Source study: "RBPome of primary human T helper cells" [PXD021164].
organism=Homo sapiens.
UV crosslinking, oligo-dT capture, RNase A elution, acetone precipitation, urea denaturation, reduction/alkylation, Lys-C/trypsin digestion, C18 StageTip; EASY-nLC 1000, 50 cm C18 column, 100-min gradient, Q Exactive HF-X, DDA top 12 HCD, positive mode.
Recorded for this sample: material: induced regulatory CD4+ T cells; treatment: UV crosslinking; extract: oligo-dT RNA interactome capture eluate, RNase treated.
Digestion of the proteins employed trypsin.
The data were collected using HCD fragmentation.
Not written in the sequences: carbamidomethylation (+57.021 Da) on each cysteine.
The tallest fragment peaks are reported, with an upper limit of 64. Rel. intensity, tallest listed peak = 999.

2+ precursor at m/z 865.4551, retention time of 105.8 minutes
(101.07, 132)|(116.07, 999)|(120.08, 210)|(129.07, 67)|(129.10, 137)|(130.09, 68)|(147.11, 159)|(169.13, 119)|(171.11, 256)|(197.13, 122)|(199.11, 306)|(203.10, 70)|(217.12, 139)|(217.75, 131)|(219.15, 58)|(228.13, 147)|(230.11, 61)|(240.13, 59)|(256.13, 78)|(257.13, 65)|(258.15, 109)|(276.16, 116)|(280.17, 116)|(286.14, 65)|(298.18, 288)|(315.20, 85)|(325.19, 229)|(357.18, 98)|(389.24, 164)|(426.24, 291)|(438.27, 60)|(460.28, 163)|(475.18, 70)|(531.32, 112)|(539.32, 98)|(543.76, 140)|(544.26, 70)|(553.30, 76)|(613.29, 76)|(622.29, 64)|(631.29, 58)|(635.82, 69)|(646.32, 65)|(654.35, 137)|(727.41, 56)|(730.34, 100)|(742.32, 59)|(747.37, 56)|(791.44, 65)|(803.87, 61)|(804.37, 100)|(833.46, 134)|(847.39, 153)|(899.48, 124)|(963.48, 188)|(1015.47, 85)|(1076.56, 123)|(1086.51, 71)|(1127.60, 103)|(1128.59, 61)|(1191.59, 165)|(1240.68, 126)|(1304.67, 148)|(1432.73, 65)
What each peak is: 101.07 [imm(Q)]; 129.10 [y1-H2O]; 130.09 [y1-NH3]; 147.11 [y1]; 171.11 [a2]; 199.11 [b2]; 258.15 [y2-H2O]; 276.16 [y2]; 280.17 [b3-H2O]; 286.14 [internal DLG]; 298.18 [b3]; 325.19 [internal PVQ]; 357.18 [internal QLD]; 389.24 [y3]; 426.24 [b4]; 438.27 [internal PVQL]; 460.28 [y4]; 531.32 [y5]; 539.32 [b5]; 553.30 [internal PVQLD]; 654.35 [b6]; 791.44 [y7]; 833.46 [parent-CH4SO++]; 899.48 [y9-CH4SO]; 963.48 [y9]; 1076.56 [y10]; 1086.51 [b10]; 1191.59 [y11]; 1240.68 [y12-CH4SO]; 1304.67 [y12]; 1432.73 [y13]
Likeliest peptide: TPVQLDLGDM[Oxidation]LAALEK, probability 99%
Modifications: oxidation on M10
Chemical formula: C75H128N18O26S
Calculated mass: 1728.8968 Da
Precursor mass error: -0.7 ppm
Backbone bonds with an ion: 13 of 15
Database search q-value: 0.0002
Protein match: Selenocysteine insertion sequence-binding protein 2-like (SECISBP2L, Q93073)
Precursor neutral mass: 1728.896 Da
Order taken from the database: T1-P2, G8-D9